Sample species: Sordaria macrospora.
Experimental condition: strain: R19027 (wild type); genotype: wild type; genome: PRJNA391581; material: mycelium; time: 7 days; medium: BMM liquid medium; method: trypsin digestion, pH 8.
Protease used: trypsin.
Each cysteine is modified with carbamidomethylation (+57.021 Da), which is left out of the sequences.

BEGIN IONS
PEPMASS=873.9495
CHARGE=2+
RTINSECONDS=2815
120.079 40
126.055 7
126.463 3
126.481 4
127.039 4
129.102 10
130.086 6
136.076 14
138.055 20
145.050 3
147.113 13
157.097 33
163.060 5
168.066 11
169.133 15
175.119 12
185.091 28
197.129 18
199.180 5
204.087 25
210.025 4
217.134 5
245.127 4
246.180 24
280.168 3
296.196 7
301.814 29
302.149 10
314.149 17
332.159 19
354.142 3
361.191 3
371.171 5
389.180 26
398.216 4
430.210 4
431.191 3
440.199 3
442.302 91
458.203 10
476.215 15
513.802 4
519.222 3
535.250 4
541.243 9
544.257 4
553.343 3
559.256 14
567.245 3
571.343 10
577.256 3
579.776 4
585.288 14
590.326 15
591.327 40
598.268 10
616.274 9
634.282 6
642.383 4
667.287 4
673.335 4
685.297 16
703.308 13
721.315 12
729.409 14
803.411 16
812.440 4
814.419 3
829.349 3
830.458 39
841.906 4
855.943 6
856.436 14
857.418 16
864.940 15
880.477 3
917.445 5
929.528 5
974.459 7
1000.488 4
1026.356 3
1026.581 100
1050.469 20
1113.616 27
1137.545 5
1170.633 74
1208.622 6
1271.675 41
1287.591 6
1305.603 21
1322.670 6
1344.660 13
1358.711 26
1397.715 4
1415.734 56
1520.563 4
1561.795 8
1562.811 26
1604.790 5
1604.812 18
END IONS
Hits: {"SPFGSTGSPVTSAEPVVK": 0.99}
PTMs: none | Chemical formula: C77H123N19O27 | Theoretical neutral mass: 1745.8836 Da | Mass error: +0.5 ppm | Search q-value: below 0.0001 | Order not shown by the fragments: S1-P2, P15-V16
Explained peaks: 120.079 -> imm F; 129.102 -> y1-H2O; 130.086 -> y1-NH3; 147.113 -> y1; 157.097 -> a2; 169.133 -> internal PV-CO; 185.091 -> b2; 197.129 -> internal PV; 217.134 -> internal PF-CO; 245.127 -> internal PF; 246.180 -> y2; 296.196 -> internal PVV; 302.149 -> internal PFG; 314.149 -> b3-H2O; 332.159 -> b3; 371.171 -> b4-H2O; 389.180 -> b4; 442.302 -> y4; 458.203 -> b5-H2O; 476.215 -> b5; 513.802 -> y10^2; 553.343 -> y5-H2O; 559.256 -> b6-H2O; 571.343 -> y5; 577.256 -> b6; 585.288 -> internal PVTSAE; 616.274 -> b7-H2O; 634.282 -> b7; 642.383 -> y6; 703.308 -> b8-H2O; 721.315 -> b8; 729.409 -> y7; 812.440 -> y8-H2O; 830.458 -> y8; 864.940 -> parent-H2O^2; 917.445 -> b10; 929.528 -> y9; 1026.581 -> y10; 1113.616 -> y11; 1170.633 -> y12; 1271.675 -> y13; 1287.591 -> b14-H2O; 1305.603 -> b14; 1358.711 -> y14; 1397.715 -> y15-H2O; 1415.734 -> y15; 1562.811 -> y16